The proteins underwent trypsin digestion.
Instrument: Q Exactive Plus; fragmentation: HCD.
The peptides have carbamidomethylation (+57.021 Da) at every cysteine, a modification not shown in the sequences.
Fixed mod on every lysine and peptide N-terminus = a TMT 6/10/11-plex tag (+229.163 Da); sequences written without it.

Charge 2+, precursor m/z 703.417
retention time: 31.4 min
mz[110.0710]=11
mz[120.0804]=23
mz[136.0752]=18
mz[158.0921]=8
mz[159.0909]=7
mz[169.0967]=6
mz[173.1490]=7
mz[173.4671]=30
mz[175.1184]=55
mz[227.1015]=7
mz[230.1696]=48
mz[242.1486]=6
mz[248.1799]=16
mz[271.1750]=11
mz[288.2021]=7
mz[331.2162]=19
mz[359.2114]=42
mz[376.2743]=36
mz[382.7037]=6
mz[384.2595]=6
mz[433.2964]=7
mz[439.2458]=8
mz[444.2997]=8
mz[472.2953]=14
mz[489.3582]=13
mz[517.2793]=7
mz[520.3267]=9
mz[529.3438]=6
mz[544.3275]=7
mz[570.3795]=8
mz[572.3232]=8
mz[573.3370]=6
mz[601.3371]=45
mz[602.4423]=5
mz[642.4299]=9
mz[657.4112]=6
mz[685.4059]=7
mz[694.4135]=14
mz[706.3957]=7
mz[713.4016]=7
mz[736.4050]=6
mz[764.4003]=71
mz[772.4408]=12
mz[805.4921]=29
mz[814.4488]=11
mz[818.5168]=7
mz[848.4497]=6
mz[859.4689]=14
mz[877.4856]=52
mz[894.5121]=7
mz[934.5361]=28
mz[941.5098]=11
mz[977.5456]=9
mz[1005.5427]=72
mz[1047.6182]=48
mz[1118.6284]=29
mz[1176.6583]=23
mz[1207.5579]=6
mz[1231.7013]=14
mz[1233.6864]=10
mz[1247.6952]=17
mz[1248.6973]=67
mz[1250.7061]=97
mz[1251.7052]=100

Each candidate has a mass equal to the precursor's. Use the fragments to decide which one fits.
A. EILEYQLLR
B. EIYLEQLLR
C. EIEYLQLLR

C, sequence EIEYLQLLR.

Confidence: very strong, 99%
Peak assignments:
- 136.0752: imm(Y)
- 158.0921: y1-NH3
- 175.1184: y1
- 230.1696: tag ion
- 242.1486: internal-LQ
- 271.1750: y2-NH3
- 288.2021: y2
- 331.2162: a1
- 359.2114: b1
- 384.2595: y3-NH3
- 444.2997: a2
- 472.2953: b2
- 529.3438: y4
- 573.3370: a3
- 601.3371: b3
- 642.4299: y5
- 694.4135: precursor-H2O 2+
- 736.4050: a4
- 764.4003: b4
- 805.4921: y6
- 859.4689: b5-H2O
- 877.4856: b5
- 934.5361: y7
- 977.5456: a6
- 1005.5427: b6
- 1047.6182: y8
- 1118.6284: b7
- 1231.7013: b8
Probable co-eluting peptide: TVNIDSPGQFSELLK (3+, m/z 702.73): y1 376.2743, y2 489.3582, b3 544.3275, y3 602.4423, b4 657.4112, b5 772.4408, y5 818.5168